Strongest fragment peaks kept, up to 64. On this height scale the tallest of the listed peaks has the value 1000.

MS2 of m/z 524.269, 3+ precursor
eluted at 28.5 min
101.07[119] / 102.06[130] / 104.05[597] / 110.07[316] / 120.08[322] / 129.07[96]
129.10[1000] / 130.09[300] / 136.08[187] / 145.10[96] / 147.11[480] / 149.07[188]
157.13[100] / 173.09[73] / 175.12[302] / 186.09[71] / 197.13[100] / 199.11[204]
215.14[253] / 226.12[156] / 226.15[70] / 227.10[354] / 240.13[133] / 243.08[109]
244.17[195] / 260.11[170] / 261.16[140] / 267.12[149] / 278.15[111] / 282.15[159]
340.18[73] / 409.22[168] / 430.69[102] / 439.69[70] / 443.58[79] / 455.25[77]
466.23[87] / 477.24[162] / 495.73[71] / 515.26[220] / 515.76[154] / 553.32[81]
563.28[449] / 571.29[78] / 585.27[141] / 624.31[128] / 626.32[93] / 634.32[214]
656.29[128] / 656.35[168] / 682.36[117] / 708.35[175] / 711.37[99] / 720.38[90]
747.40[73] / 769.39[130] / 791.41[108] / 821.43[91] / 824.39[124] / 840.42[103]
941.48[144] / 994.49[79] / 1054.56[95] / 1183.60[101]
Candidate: unknown
Measured neutral mass: 1569.785 Da

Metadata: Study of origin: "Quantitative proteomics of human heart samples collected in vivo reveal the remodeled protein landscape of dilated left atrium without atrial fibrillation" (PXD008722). The analysed material came from Homo sapiens. Conditions of this sample: material: right atrium biopsy; clinical group: mitral valve regurgitation; fraction: 9. The sample was digested using trypsin. The mass spectrometer used was Q Exactive, with HCD as the fragmentation method.